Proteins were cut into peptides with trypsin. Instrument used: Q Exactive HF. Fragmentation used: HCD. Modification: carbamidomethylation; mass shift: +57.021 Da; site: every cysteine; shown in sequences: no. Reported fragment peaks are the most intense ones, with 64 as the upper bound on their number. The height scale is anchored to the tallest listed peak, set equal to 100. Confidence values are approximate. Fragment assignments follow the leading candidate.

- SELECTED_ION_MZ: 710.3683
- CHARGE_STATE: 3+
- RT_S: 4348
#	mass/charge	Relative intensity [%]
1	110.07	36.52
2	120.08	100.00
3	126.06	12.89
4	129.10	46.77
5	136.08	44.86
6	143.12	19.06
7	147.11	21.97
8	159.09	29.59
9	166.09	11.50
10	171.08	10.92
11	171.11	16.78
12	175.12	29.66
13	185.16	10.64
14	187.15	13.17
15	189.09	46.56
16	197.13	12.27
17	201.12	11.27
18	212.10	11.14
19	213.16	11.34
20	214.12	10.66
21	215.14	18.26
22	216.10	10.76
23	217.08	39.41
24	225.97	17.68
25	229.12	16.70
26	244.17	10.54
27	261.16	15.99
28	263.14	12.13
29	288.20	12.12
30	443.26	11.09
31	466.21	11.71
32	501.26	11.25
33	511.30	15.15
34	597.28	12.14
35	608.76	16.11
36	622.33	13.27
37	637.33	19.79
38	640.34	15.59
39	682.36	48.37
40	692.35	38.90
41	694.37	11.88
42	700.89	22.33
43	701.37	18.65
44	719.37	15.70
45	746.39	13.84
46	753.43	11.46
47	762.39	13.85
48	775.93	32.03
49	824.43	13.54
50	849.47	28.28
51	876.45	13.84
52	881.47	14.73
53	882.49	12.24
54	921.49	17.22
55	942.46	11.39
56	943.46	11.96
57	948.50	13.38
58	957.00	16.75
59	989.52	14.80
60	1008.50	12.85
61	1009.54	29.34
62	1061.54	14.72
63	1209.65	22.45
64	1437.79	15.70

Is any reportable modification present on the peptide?
The answer is no.

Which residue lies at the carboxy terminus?
Residue: lysine (K).

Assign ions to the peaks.
imm. H = 110.07, imm. F = 120.08, y1-H2O = 129.10, y1 = 147.11, a2 = 189.09, b2 = 217.08, y2 = 261.16, y4 = 511.30, y5-H2O = 622.33, y5 = 640.34, y6 = 753.43, y13²⁺ = 775.93, y14²⁺ = 849.47, y7 = 881.47, y16-NH3²⁺ = 948.50, y16²⁺ = 957.00, y8 = 1009.54, y10 = 1209.65, y12 = 1437.79

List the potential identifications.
{"SENTFLDLTVQQIEHLNK": "99%"}